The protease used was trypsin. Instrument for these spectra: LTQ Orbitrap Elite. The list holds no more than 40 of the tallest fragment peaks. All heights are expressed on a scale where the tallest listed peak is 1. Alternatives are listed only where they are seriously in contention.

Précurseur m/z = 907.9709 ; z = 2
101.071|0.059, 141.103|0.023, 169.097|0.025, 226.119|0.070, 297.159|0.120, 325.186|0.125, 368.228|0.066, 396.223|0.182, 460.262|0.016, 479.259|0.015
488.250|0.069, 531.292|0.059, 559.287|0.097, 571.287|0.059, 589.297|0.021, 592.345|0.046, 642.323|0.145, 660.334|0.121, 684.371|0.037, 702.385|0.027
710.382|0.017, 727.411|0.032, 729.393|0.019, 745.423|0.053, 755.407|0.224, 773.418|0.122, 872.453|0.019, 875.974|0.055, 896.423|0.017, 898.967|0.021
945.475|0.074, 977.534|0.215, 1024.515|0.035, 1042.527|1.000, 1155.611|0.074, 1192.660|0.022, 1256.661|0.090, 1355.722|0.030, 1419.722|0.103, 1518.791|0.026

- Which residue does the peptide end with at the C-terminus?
  Lysine, written K.

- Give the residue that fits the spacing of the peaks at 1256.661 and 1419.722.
  Here the gap is 163.061, a match for tyrosine (Y) with its residue mass of 163.063.

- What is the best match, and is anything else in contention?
  #1 APQVYTIPPPKEQ[Deamidated]M[Oxidation]AK [probable, 85%]

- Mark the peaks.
  1042.527 -> y9 | 755.407 -> b7-18 | 396.223 -> b4 | 642.323 -> b6-18 | 325.186 -> internal-PQV | 773.418 -> b7 | 660.334 -> b6 | 297.159 -> b3 | 1419.722 -> y12 | 559.287 -> b5 | 1256.661 -> y11 | 945.475 -> y8 | 1155.611 -> y10 | 226.119 -> internal-PQ | 488.250 -> internal-PQVY | 368.228 -> a4 | 101.071 -> imm(Q) | 531.292 -> a5 | 875.974 -> p-64^2 | 745.423 -> a7 | 1024.515 -> y9-18 | 1355.722 -> y12-64 | 702.385 -> internal-PQVYTI | 1518.791 -> y13 | 169.097 -> b2 | 141.103 -> a2 | 1192.660 -> b11 | 589.297 -> internal-PQVYT | 898.967 -> p-18^2 | 872.453 -> y15^2